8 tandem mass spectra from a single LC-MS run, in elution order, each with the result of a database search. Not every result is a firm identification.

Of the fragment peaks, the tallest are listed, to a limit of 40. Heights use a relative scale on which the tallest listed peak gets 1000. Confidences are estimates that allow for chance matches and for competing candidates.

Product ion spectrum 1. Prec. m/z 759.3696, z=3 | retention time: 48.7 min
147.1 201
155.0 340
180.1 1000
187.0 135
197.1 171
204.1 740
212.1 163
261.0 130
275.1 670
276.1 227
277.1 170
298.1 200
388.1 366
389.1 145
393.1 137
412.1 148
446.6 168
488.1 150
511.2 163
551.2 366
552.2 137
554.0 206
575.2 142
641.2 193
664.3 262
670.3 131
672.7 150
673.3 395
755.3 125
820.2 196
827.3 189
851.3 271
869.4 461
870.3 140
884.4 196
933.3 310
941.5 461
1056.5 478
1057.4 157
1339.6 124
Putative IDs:
#1 IM[Oxidation]KGEADAM[Carbamidomethyl]SLDGGYLYIAGK	65%
#2 IM[Oxidation]KGEAD[Carbamidomethyl]AMSLDGGYLYIAGK	10%
Same sequence; the site is what is uncertain.
Precursor neutral mass: 2275.087 Da
Peaks accounted for, taking the likeliest candidate: 147.1 y1; 204.1 y2; 275.1 y3; 388.1 y4; 551.2 y5; 664.3 y6; 827.3 y7; 884.4 y8; 941.5 y9; 1056.5 y10; 851.3 y16^2; 672.7 y19^3; 261.0 b2; 575.2 b5; 511.2 b9^2; 554.0 b10^2; 187.0 y2-NH3; 552.2 y5 iso1; 1057.4 y10 iso1

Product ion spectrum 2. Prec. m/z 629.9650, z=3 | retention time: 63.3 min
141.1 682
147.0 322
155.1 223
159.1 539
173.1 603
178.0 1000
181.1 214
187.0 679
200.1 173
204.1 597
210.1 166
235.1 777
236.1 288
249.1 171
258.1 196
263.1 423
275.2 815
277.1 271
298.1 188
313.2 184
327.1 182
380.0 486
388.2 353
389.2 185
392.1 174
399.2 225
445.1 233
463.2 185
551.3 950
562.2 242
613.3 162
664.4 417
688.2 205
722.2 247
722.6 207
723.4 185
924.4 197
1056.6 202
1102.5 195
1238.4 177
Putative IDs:
#1 GEADAM[Carbamidomethyl]SLDGGYLYIAGK	65%
#2 GEAD[Carbamidomethyl]AMSLDGGYLYIAGK	5%
Same sequence; the site is what is uncertain.
Precursor neutral mass: 1886.873 Da
Peaks accounted for, taking the likeliest candidate: 147.0 y1; 204.1 y2; 275.2 y3; 388.2 y4; 551.3 y5; 664.4 y6; 1056.6 y10; 722.6 y13^2; 187.0 b2; 258.1 b3; 924.4 y9-NH3; 159.1 a2

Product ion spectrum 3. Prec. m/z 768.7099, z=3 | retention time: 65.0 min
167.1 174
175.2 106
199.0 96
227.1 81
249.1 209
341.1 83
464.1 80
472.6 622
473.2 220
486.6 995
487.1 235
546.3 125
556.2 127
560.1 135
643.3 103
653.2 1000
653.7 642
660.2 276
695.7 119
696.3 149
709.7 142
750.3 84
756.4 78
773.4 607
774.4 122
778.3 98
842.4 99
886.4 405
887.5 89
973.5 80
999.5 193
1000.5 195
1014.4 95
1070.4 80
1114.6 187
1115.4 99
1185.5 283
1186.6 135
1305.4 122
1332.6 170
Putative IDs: not identified
Precursor neutral mass: 2303.108 Da

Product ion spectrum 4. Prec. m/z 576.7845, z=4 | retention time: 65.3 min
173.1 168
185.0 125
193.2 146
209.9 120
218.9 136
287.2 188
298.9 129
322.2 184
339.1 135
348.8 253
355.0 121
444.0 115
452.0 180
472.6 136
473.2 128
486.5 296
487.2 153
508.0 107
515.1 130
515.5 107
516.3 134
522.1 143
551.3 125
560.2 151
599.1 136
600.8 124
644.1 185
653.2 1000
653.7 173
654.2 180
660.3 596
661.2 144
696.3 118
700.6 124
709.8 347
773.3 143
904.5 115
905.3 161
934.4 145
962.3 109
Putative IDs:
#1 [Carbamidomethyl]-FETDREHFADLLLSNHFR	20%
#2 FETDREH[Carbamidomethyl]FADLLLSNHFR	10%
Same sequence; the site is what is uncertain.
Precursor neutral mass: 2303.109 Da
Peaks accounted for, taking the likeliest candidate: 322.2 y2; 287.2 y4^2; 660.3 y5; 773.3 y6; 560.2 b8^2; 653.2 b10^2; 709.8 b11^2; 661.2 y5 iso1

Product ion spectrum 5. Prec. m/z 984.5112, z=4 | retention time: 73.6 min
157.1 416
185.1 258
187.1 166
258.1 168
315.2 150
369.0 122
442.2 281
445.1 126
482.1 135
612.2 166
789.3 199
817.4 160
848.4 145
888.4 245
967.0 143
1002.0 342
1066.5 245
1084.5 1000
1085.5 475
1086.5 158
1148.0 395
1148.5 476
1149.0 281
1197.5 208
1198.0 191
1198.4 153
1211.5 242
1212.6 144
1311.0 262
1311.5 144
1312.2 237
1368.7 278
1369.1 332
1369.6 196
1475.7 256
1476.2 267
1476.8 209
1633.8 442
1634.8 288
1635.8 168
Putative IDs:
#1 AISNNEADAVTLDGGLVYEAGLKPNN[Ammonia-loss]LKPVVAEFHGTK	20%
#2 AISNNEADAVTLDGGLVYEAGLKPN[Ammonia-loss]NLKPVVAEFHGTK	20%
Same sequence; the site is what is uncertain.
Precursor neutral mass: 3934.016 Da
Peaks accounted for, taking the likeliest candidate: 442.2 y4; 789.3 y7; 888.4 y8; 445.1 y8^2; 1084.5 y10; 1212.6 y11; 1633.8 y15; 817.4 y15^2; 1002.0 y19^2; 1148.5 y21^2; 1197.5 y22^2; 1311.0 y25^2; 1369.1 y26^2; 1476.2 y28^2; 185.1 b2; 315.2 b6^2; 967.0 b19^2; 482.1 b5-H2O; 612.2 b6-NH3; 157.1 a2; 1066.5 y20^2 or y10-H2O; 1085.5 y10 iso1; 1634.8 y15 iso1

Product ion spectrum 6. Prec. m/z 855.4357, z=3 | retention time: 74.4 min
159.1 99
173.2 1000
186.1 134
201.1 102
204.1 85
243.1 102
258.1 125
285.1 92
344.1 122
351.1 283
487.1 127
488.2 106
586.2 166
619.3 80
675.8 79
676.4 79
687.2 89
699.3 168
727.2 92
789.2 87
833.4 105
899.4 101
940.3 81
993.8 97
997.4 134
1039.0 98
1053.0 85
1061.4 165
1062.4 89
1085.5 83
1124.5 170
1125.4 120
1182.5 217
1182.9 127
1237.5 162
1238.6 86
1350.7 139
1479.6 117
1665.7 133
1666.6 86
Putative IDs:
#1 TVGGKEDVIWELLNH[Carbamidomethyl]AQEHFGK	50%
#2 TVGGKEDVIWELLNHAQE[Carbamidomethyl]HFGK	15%
Same sequence; the site is what is uncertain.
Precursor neutral mass: 2563.285 Da
Peaks accounted for, taking the likeliest candidate: 204.1 y2; 351.1 y3; 488.2 y4; 1124.5 y9; 1237.5 y10; 619.3 y10^2; 1350.7 y11; 675.8 y11^2; 1479.6 y12; 1665.7 y13; 833.4 y13^2; 997.4 y16^2; 1061.4 y17^2; 1182.5 y20^2; 201.1 b2; 258.1 b3; 687.2 b7; 344.1 b7^2; 899.4 b9; 1085.5 b10; 1039.0 b18^2; 186.1 y2-H2O; 727.2 y6-H2O; 173.2 a2; 1053.0 y17-NH3^2 or y17-H2O^2; 159.1 immonium W; 1238.6 y10 iso1; 1666.6 y13 iso1

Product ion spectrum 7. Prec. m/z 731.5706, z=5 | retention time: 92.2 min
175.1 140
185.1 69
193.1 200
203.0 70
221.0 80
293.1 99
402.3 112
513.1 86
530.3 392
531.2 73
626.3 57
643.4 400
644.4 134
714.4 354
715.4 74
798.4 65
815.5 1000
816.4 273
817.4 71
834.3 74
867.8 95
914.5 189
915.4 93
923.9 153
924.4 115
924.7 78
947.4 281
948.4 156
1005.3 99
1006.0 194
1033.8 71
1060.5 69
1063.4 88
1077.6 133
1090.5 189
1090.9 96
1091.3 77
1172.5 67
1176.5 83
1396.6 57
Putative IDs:
#1 DSADGFLKIPSKM[Carbamidomethyl]DFELYLGYEYVTALQNLR	15%
#2 DSADGFLKIPSKMDFELYLGYE[Carbamidomethyl]YVTALQNLR	10%
Same sequence; the site is what is uncertain.
Precursor neutral mass: 3652.817 Da
Peaks accounted for, taking the likeliest candidate: 175.1 y1; 402.3 y3; 530.3 y4; 643.4 y5; 714.4 y6; 815.5 y7; 914.5 y8; 1077.6 y9; 203.0 b2; 834.3 b8; 626.3 y5-NH3; 798.4 y7-NH3; 1060.5 y9-NH3; 185.1 b2-H2O; 947.4 b9 or b24^3; 531.2 y4 iso1; 644.4 y5 iso1; 715.4 y6 iso1; 915.4 y8 iso1

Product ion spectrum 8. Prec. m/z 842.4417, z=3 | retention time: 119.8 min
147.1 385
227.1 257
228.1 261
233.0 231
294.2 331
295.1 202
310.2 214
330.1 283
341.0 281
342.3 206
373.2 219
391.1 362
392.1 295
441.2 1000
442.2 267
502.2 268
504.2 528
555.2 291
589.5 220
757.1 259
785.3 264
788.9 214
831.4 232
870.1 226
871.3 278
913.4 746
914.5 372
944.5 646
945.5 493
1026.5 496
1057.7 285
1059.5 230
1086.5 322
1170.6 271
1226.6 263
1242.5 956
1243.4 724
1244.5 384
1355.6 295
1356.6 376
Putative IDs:
#1 [Carbamyl]-LFNDHDQLTDLILLNYIFFK	80%
Precursor neutral mass: 2524.303 Da
Peaks accounted for: 147.1 y1; 294.2 y2; 441.2 y3; 831.4 y6; 944.5 y7; 1057.7 y8; 1170.6 y9; 871.3 y14^2; 785.3 b6; 913.4 b7; 1026.5 b8; 1242.5 b10; 1355.6 b11; 555.2 b9-H2O^2; 442.2 y3 iso1; 914.5 b7 iso1; 945.5 y7 iso1; 1243.4 b10 iso1

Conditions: Cleavage enzyme: trypsin. The fragmentation method was HCD. Fragment masses are of low resolution, good to about 0.5 m/z.